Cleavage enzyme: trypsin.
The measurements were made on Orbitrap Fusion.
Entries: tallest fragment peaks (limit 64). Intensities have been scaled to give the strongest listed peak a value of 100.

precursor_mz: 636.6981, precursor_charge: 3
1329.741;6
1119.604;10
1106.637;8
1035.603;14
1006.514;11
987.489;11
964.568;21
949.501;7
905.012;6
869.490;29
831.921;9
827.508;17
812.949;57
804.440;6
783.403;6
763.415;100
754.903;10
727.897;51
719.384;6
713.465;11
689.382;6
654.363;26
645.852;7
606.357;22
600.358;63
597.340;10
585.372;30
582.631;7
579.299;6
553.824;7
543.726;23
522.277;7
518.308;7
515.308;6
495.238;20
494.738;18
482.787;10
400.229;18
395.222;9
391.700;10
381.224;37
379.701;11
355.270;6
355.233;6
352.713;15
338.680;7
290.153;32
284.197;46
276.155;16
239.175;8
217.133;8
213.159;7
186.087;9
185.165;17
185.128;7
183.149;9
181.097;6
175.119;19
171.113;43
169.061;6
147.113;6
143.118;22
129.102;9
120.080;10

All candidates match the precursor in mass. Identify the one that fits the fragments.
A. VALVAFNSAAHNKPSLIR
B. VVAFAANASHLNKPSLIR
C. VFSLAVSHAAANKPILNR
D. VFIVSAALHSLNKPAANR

VALVAFNSAAHNKPSLIR, choice A. Compare the matched b and y ions: 19 for A, 5 for B, 2 for C and 2 for D.

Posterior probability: 99%
Identified fragments: 763.42 (y14(2+)), 812.95 (y15(2+)), 727.90 (y13(2+)), 284.20 (b3), 171.11 (b2), 585.37 (y5), 869.49 (y16(2+)), 654.36 (y12(2+)), 143.12 (a2), 964.57 (y8), 175.12 (y1), 185.17 (int LV-CO), 827.51 (y7), 1035.60 (y9), 713.47 (y6), 754.90 (y14-NH3(2+)), 482.79 (y8(2+)), 597.34 (y11(2+)), 120.08 (immonium F), 1106.64 (y10), 518.31 (y9(2+)), 645.85 (y12-NH3(2+)), 185.13 (int AL), 213.16 (int LV), 553.82 (y10(2+)), 905.01 (y17(2+)), 355.23 (int ALVA), 719.38 (y13-NH3(2+)), 804.44 (y15-NH3(2+))